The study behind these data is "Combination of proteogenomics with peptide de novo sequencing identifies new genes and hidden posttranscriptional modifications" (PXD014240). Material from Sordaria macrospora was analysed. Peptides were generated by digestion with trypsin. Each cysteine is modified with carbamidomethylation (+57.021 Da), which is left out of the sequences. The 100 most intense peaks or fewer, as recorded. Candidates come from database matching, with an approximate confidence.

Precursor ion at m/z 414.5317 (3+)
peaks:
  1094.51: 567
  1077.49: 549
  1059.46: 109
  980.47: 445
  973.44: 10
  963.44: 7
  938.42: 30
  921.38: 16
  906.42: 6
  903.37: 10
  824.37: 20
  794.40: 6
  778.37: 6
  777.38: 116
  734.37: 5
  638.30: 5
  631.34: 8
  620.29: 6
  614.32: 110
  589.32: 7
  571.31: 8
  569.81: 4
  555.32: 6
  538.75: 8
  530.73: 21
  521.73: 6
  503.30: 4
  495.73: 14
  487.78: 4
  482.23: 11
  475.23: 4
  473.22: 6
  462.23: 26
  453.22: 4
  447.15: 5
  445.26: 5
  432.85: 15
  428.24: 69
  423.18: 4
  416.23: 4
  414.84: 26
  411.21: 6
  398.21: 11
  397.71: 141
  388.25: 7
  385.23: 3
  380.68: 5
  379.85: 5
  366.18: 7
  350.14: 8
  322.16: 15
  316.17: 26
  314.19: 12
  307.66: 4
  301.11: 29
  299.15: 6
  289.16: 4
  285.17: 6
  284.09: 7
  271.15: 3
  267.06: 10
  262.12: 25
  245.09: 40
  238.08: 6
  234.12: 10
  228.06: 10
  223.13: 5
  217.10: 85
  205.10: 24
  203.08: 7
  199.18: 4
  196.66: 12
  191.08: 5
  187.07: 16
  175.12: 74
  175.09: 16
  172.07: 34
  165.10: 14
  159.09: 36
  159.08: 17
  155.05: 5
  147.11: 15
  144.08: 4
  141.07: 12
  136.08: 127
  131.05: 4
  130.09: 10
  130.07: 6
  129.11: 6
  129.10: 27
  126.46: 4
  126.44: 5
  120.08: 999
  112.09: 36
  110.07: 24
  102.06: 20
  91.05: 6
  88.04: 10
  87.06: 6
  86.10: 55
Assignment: FNGEYWNRR, confident
Formula: C56H76N18O15
Precursor mass error: -0.4 ppm
Share of listed intensity explained: 82%
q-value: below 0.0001
Source protein: PH domain-containing protein (SMACR_01261, A0A8S8ZXG5)
Species: Sordaria macrospora
Precursor neutral mass: 1240.573 Da
Interpreted peaks: 175.12 = y1, 445.26 = y3, 223.13 = y3++, 631.34 = y4, 316.17 = y4++, 794.40 = y5, 397.71 = y5++, 462.23 = y6++, 980.47 = y7, 1094.51 = y8, 262.12 = b2, 314.19 = y2-NH3, 428.24 = y3-NH3, 614.32 = y4-NH3, 307.66 = y4-NH3++, 777.38 = y5-NH3, 906.42 = y6-NH3, 453.22 = y6-H2O++, 963.44 = y7-NH3, 1077.49 = y8-NH3, 538.75 = y8-H2O++, 245.09 = b2-NH3, 234.12 = a2, 144.08 = internal NG-CO, 159.08 = internal GE-CO, 172.07 = internal NG, 187.07 = internal GE, 271.15 = internal NR, 301.11 = internal NGE, 620.29 = internal YWNR, 87.06 = immonium N, 102.06 = immonium E, 112.09 = immonium R-NH3, 120.08 = immonium F, 129.11 = immonium R, 136.08 = immonium Y, 159.09 = immonium W, 398.21 = y5++ isotope